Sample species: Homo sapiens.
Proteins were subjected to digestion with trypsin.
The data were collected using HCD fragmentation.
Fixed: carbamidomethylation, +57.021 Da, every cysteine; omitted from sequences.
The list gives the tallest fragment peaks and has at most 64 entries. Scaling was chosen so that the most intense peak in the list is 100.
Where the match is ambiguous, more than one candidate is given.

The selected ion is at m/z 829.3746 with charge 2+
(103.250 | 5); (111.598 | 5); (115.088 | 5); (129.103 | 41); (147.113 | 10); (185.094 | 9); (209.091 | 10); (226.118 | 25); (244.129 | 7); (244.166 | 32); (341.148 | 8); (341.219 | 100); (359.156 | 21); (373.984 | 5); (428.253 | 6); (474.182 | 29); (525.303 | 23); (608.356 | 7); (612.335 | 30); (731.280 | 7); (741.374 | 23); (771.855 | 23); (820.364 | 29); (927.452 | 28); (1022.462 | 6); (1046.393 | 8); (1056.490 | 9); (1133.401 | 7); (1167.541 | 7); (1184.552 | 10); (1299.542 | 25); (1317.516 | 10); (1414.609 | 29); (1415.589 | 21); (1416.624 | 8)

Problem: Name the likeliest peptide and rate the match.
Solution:
* DKDDQEWESPSPPK (near certain, 99%)

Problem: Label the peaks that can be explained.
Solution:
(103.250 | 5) [?]; (111.598 | 5) [?]; (115.088 | 5) [?]; (129.103 | 41) [y1-H2O]; (147.113 | 10) [y1]; (185.094 | 9) [int. SP]; (209.091 | 10) [?]; (226.118 | 25) [b2-H2O]; (244.129 | 7) [b2]; (244.166 | 32) [y2]; (341.148 | 8) [b3-H2O]; (341.219 | 100) [y3]; (359.156 | 21) [b3]; (373.984 | 5) [?]; (428.253 | 6) [y4]; (474.182 | 29) [b4]; (525.303 | 23) [y5]; (608.356 | 7) [?]; (612.335 | 30) [y6]; (731.280 | 7) [b6]; (741.374 | 23) [y7]; (771.855 | 23) [y13++]; (820.364 | 29) [parent-H2O++]; (927.452 | 28) [y8]; (1022.462 | 6) [?]; (1046.393 | 8) [b8]; (1056.490 | 9) [y9]; (1133.401 | 7) [?]; (1167.541 | 7) [y10-NH3]; (1184.552 | 10) [y10]; (1299.542 | 25) [?]; (1317.516 | 10) [b11]; (1414.609 | 29) [y12]; (1415.589 | 21) [?]; (1416.624 | 8) [?]

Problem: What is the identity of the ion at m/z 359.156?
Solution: The annotation at m/z 359.156 is b3, which stands for the first 3 residues (DKD), charge 1+.

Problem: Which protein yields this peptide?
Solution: Death-associated protein 1 (DAP, P51397), residues 41 to 54.

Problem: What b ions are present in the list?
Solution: b2, b3, b4, b6, b8 and b11.